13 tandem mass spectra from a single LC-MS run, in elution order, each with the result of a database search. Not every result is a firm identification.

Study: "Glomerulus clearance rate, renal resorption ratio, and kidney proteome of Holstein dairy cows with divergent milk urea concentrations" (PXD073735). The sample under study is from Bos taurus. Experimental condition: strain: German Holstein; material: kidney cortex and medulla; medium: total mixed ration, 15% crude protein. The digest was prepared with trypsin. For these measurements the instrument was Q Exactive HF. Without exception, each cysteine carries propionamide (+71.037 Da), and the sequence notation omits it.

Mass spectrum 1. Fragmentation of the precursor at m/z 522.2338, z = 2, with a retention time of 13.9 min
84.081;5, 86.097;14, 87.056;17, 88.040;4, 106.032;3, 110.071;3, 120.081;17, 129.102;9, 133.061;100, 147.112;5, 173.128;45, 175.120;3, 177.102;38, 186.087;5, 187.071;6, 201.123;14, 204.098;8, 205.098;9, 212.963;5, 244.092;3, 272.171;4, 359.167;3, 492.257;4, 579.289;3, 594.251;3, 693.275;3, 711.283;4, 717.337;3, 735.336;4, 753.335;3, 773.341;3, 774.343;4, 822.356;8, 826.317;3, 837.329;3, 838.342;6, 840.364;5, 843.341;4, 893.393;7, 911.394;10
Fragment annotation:
133.06 → y1 +N
204.10 → y2 +A
843.34 → y8
201.12 → b2 +SL
492.26 → b5 +GPH
579.29 → b6 +S
753.34 → b7 +C
840.36 → b8 +S
186.09 → y2-H2O
187.07 → y2-NH3
826.32 → y8-NH3
822.36 → b8-H2O
893.39 → b9-H2O
173.13 → a2
86.10 → imm. L/I
87.06 → imm. N
110.07 → imm. H
Assignment: SLGPHSCSAN
Probability correct: 0.99
Share of listed intensity explained: 62% | Protein's organism: Bos taurus | Precursor neutral mass: 1042.453 Da

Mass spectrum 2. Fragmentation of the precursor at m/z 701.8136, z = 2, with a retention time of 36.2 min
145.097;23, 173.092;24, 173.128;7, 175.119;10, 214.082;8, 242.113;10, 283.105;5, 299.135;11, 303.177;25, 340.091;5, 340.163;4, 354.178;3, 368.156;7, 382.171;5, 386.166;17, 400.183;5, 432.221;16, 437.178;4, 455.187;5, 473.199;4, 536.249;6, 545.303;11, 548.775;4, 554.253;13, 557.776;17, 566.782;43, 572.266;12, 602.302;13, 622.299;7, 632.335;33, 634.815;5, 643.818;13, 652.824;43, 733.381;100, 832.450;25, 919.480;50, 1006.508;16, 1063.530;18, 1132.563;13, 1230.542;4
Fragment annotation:
175.12 → y1 +R
303.18 → y3 +GA
432.22 → y4 +E
545.30 → y5 +L
632.34 → y6 +S
733.38 → y7 +T
832.45 → y8 +V
919.48 → y9 +S
1006.51 → y10 +S
1063.53 → y11 +G
1230.54 → y12 +S[+79.9663]
173.09 → b2 +TA
340.09 → b3 +S[+79.9663]
1132.56 → y12-H3PO4
566.78 → y12-H3PO4++
602.30 → y13-H3PO4++
242.11 → b3-H3PO4
299.14 → b4-H3PO4
386.17 → b5-H3PO4
473.20 → b6-H3PO4
572.27 → b7-H3PO4
145.10 → a2
652.82 → p-H3PO4++
Assignment: TAS[+79.9663]GSSVTSLEGAR
Probability correct: 0.99
Share of listed intensity explained: 82% | Protein's organism: Bos taurus | Precursor neutral mass: 1401.613 Da

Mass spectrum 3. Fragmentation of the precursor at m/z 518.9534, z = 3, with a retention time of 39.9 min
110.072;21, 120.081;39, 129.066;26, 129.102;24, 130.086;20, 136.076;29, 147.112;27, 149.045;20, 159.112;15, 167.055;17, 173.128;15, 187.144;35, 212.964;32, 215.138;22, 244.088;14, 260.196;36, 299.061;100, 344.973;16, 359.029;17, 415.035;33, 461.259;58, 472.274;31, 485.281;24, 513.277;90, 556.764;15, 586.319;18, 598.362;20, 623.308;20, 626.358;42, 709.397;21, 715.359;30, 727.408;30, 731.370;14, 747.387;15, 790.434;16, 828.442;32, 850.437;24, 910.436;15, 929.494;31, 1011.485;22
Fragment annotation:
147.11 → y1 +K
260.20 → y2 +I
472.27 → y4 +PD
586.32 → y5 +N
715.36 → y6 +E
828.44 → y7 +L
929.49 → y8 +T
513.28 → b5
626.36 → b6 +I
727.41 → b7 +T
129.10 → y1-H2O
130.09 → y1-NH3
709.40 → b7-H2O
485.28 → a5
598.36 → a6
Assignment: RSTPAITLENPDIK
Probability correct: 0.99
Share of listed intensity explained: 42% | Protein's organism: Bos taurus | Precursor neutral mass: 1553.838 Da

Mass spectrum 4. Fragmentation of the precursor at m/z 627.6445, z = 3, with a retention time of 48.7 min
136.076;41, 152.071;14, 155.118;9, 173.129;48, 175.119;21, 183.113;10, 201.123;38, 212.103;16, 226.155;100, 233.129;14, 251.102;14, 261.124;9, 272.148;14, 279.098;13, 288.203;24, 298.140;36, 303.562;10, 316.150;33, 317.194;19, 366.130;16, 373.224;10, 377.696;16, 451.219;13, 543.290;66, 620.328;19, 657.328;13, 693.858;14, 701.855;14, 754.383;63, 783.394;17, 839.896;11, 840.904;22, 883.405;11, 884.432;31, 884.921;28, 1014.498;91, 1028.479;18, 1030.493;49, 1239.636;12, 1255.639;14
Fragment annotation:
175.12 → y1 +R
317.19 → y3 +AA
543.29 → y5 +PE
272.15 → y5++
657.33 → y6 +N
754.38 → y7 +P
377.70 → y7++
1014.50 → y9 +PY
1255.64 → y11 +P[+15.9949]K
701.86 → y12++ +F
783.39 → y13++ +Y
840.90 → y14++ +D
884.43 → y15++ +S
201.12 → b2 +LS
316.15 → b3 +D
183.11 → b2-H2O
298.14 → b3-H2O
173.13 → a2
212.10 → internal PN
226.16 → internal KP
233.13 → internal FP[+15.9949]-CO
251.10 → internal DY-CO
261.12 → internal FP[+15.9949]
279.10 → internal DY
366.13 → internal SDY
136.08 → imm. Y
Assignment: LSDYFP[+15.9949]KPYPNPEAAR
Probability correct: 0.30
Alternative assignments: LSDYFPKP[+15.9949]YPNPEAAR (0.30)
Precursor neutral mass: 1879.912 Da

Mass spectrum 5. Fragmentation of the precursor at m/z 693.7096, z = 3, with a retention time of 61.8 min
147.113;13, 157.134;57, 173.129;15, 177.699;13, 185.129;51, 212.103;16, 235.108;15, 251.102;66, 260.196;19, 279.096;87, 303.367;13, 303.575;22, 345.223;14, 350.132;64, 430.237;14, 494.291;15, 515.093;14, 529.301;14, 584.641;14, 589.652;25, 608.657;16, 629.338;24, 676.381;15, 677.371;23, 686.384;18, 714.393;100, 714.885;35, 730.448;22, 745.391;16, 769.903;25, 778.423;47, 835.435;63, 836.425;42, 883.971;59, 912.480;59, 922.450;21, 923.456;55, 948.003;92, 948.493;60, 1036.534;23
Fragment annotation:
430.24 → y4
529.30 → y9++
629.34 → y11++ +AE
714.39 → y13++ +GI
778.42 → y14++ +Q
883.97 → y16++ +PN
912.48 → y17++ +G
608.66 → y17+++
948.00 → y18++ +A
185.13 → b2 +AL
677.37 → y12-NH3++
769.90 → y14-NH3++
157.13 → a2
212.10 → internal PN
Assignment: ALAGPNQGIAEILMNRPSAR
Probability correct: 0.90
Share of listed intensity explained: 43% | Protein's organism: Bos taurus | Precursor neutral mass: 2078.107 Da

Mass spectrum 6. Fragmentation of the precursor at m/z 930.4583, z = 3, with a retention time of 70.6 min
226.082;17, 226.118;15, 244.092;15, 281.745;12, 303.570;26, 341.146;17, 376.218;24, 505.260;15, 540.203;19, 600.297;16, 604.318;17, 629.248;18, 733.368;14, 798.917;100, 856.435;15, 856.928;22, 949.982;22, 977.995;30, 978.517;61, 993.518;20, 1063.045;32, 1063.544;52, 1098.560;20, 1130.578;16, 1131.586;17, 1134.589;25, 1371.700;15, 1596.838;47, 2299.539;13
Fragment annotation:
376.22 → y3 +TQK
505.26 → y4 +E
733.37 → y6 +EV
993.52 → y8 +FI
1130.58 → y9 +H
1596.84 → y13
798.92 → y13++
856.44 → y14++ +D
978.00 → y17++ +GSV
1063.05 → y19++ +GL
1098.56 → y20++ +A
244.09 → b3-H2O
226.12 → internal PQ
341.15 → internal DPQ
604.32 → internal PQLQH
1063.54 → y19++ M+1
1131.59 → y9 M+1
Assignment: SSSSSSAAGLGSVDPQLQHFIEVETQK
Probability correct: 0.90
Share of listed intensity explained: 64% | Protein's organism: Bos taurus | Precursor neutral mass: 2788.353 Da

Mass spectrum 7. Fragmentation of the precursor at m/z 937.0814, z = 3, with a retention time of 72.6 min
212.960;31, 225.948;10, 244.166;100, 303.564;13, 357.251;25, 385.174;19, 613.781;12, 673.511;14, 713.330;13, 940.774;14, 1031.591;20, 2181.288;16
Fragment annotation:
244.17 → y2 +PK
357.25 → y3 +L
Assignment: EEEEDSTIEASDQISDDTVEMPLPK isolated at M+2
Probability correct: 0.60
Precursor neutral mass: 2808.222 Da (M+2 peak)

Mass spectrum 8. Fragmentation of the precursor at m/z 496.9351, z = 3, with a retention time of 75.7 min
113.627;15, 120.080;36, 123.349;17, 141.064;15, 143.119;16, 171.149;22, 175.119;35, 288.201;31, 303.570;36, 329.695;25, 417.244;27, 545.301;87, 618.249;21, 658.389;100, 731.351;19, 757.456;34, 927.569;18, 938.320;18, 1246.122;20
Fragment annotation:
175.12 → y1 +R
288.20 → y2 +L
417.24 → y3 +E
545.30 → y4 +Q
658.39 → y5 +L
329.70 → y5++
757.46 → y6 +V
927.57 → y8 +GL
618.25 → b6
731.35 → b7 +L
Assignment: M[+15.9949]DQGIGLVLQELR isolated at M+1
Probability correct: 0.99
Share of listed intensity explained: 67% | Protein's organism: Bos taurus | Precursor neutral mass: 1487.783 Da (M+1 peak)

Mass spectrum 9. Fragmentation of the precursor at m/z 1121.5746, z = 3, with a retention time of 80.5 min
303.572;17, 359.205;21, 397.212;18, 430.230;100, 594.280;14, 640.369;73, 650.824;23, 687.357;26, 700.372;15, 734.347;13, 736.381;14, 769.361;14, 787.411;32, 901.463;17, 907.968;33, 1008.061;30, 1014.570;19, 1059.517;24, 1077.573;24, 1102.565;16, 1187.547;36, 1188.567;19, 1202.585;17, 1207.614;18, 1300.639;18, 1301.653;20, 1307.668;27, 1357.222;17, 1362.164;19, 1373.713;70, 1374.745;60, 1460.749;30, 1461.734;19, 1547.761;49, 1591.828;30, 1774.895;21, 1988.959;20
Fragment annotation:
430.23 → y4
640.37 → y6 +PL
901.46 → y8 +NF
1014.57 → y9 +L
1373.71 → y12 +PFD
687.36 → y12++
1460.75 → y13 +S
1547.76 → y14 +S
1774.90 → y16 +NL
700.37 → b6
1059.52 → b10
1187.55 → b11 +Q
594.28 → b11++
1300.64 → b12 +L
650.82 → b12++
907.97 → b17++
1988.96 → b19 +SS
1207.61 → y22-NH3++
734.35 → internal PFDLNF
1301.65 → b12 M+1
Assignment: RLETEASSGQQLSSLNLSSPFDLNFPLPGEK isolated at M+1
Probability correct: 0.90
Share of listed intensity explained: 62% | Protein's organism: Bos taurus | Precursor neutral mass: 3361.702 Da (M+1 peak)

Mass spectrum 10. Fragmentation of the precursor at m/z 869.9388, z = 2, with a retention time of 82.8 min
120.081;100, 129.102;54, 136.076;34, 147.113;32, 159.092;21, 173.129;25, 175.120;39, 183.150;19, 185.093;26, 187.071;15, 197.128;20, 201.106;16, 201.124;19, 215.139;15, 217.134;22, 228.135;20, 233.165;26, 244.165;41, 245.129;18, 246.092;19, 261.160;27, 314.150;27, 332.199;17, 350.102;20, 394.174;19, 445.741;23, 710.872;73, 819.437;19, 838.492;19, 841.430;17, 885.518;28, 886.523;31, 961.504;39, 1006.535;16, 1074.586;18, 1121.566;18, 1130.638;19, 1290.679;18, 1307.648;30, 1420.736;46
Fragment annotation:
147.11 → y1 +K
244.17 → y2 +P
1006.54 → y8
1121.57 → y9 +D
1307.65 → y10 +W
245.13 → b2 +FP
129.10 → y1-H2O
314.15 → b3-H2O
217.13 → a2
120.08 → imm. F
159.09 → imm. W
Assignment: FPSVWDWSLQFTPK isolated at M+1
Probability correct: 0.90
Share of listed intensity explained: 34% | Protein's organism: Bos taurus | Precursor neutral mass: 1737.863 Da (M+1 peak)

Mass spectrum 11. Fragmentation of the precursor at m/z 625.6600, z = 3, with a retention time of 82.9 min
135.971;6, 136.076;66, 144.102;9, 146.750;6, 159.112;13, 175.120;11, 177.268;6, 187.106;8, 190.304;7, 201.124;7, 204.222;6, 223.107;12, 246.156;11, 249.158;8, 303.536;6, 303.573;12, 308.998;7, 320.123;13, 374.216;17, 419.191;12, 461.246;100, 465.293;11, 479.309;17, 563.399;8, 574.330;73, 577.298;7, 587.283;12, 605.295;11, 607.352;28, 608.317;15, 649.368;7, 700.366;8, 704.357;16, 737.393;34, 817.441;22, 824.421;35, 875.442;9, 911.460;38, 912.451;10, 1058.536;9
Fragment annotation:
175.12 → y1 +R
246.16 → y2 +A
374.22 → y3 +Q
461.25 → y4 +S
574.33 → y5 +L
737.39 → y6 +Y
824.42 → y7 +S
911.46 → y8 +S
1058.54 → y9 +F
700.37 → y12++ +EVL
187.11 → b2 +VS
605.30 → b5 +VW[+3.9949]E
704.36 → b6 +V
817.44 → b7 +L
577.30 → y10-H2O++
587.28 → b5-H2O
159.11 → a2
201.12 → internal LS
320.12 → internal W[+3.9949]E
419.19 → internal VW[+3.9949]E
136.08 → imm. Y
Assignment: VSVW[+3.9949]EVLFSSYLSQAR
Probability correct: 0.85
Share of listed intensity explained: 74% | Protein's organism: Bos taurus | Precursor neutral mass: 1873.958 Da

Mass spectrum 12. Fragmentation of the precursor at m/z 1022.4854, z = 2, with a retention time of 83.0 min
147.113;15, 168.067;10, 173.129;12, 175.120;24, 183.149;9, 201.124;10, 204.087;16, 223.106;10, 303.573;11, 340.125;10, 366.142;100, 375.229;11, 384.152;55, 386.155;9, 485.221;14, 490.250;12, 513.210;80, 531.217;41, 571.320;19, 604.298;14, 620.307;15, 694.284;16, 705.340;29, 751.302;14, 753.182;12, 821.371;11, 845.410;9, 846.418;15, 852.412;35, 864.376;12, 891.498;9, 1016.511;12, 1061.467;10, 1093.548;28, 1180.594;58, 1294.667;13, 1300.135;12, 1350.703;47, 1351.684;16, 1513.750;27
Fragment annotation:
147.11 → y1 +K
375.23 → y3 +ID
490.25 → y4 +D
604.30 → y5 +N
705.34 → y6 +T
852.41 → y7 +F
1093.55 → y10 +AGI
1180.59 → y11 +S
1350.70 → y13 +GL
1513.75 → y14 +Y
384.15 → b4
531.22 → b5 +F
694.28 → b6 +Y
751.30 → b7 +G
864.38 → b8 +L
366.14 → b4-H2O
513.21 → b5-H2O
1061.47 → b11-H2O
173.13 → internal LS-CO
201.12 → internal LS
Assignment: AN[-17.0265]NTFYGLSAGIFTNDIDK
Probability correct: 0.35
Alternative assignments: ANN[-17.0265]TFYGLSAGIFTNDIDK (0.35)
Precursor neutral mass: 2042.956 Da

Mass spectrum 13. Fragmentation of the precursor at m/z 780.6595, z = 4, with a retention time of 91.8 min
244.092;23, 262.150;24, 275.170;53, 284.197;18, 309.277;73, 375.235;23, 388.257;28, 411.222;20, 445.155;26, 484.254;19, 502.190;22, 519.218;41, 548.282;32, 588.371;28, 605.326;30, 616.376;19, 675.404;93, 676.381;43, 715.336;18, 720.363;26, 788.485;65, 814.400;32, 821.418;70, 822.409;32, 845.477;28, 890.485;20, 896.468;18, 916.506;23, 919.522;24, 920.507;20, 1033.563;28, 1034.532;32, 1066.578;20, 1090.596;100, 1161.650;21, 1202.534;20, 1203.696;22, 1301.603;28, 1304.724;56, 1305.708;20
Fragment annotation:
275.17 → y3 +AGK
388.26 → y4 +L
588.37 → y6 +SL
675.40 → y7 +S
788.49 → y8 +L
919.52 → y9 +M
1033.56 → y10 +N
1090.60 → y11 +G
1203.70 → y12 +L
1304.72 → y13 +T
519.22 → b5
715.34 → b7 +PV
814.40 → b8 +V
1202.53 → b12
1301.60 → b13 +V
502.19 → b5-NH3
244.09 → internal DQ
284.20 → internal ILG
411.22 → internal PVVD
Assignment: GFDQAPVVDESGVILGMVTLGNMLSSLLAGK isolated at M+1
Probability correct: 0.99
Share of listed intensity explained: 54% | Protein's organism: Bos taurus | Precursor neutral mass: 3118.609 Da (M+1 peak)